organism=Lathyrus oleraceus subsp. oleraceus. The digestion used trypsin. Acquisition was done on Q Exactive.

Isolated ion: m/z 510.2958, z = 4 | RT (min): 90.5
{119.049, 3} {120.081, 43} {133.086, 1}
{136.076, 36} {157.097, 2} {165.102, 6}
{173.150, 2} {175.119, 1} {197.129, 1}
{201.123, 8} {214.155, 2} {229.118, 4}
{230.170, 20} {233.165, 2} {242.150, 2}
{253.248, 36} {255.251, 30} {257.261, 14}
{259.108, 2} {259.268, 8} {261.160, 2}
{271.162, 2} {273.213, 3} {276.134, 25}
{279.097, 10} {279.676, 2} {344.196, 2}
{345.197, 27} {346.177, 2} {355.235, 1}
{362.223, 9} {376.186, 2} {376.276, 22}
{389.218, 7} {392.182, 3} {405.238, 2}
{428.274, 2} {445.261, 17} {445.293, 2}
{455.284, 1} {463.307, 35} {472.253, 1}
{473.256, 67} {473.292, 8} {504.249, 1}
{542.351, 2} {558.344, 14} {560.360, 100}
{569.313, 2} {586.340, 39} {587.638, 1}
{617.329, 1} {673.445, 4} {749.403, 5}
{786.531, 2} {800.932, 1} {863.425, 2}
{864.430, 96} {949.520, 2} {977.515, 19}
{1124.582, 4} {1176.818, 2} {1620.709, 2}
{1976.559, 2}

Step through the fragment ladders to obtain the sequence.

Precursor neutral mass is 2037.154 Da (m/z 510.2958, charge state 4+).

y ladder as read from the C-terminus, with water plus a proton (19.018) as the base:
y1 376.276: +357.258 = K(+229.16)
y2 463.307: +87.031 = S
y3 560.360: +97.053 = P
y4 673.445: +113.085 = L/I
y5 786.531: +113.086 = L/I
Remainder from the last y ion to MH+: 1251.63 = an unresolved gap

From a start of one proton (1.007), the b ions read from the N-terminal end:
b1 345.197: +344.190 = D with the terminal +229.16
b2 473.256: +128.059 = Q
b3 586.340: +113.084 = L/I
b4 749.403: +163.063 = Y
b5 864.430: +115.027 = D
b6 977.515: +113.085 = L/I
b7 1124.582: +147.067 = F

Joining the ladders at b 1124.582 and y 786.531: 128.06 = Q

We match the spectrum to (+229.16)-DQIYDIFQLLPSK(+229.16), calculated mass 2037.155 Da. The mass differences alone cannot distinguish L from I.

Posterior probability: 99%
Marked peaks: 120.081 -> immonium F | 136.076 -> immonium Y | 201.123 -> internal DI-CO | 214.155 -> internal QI-CO | 229.118 -> internal DI | 230.170 -> tag ion | 233.165 -> internal IF-CO | 242.150 -> internal QI | 261.160 -> internal IF | 276.134 -> internal FQ | 279.097 -> internal YD | 345.197 -> b_1 | 355.235 -> internal QLL | 376.186 -> internal DIF | 376.276 -> y_1 | 389.218 -> internal IFQ | 392.182 -> internal IYD | 445.261 -> a_2 | 445.293 -> y_2-H2O | 463.307 -> y_2 | 473.256 -> b_2 | 504.249 -> internal DIFQ | 542.351 -> y_3-H2O | 558.344 -> a_3 | 560.360 -> y_3 | 569.313 -> b_3-NH3 | 586.340 -> b_3 | 673.445 -> y_4 | 749.403 -> b_4 | 786.531 -> y_5 | 864.430 -> b_5 | 949.520 -> a_6 | 977.515 -> b_6 | 1124.582 -> b_7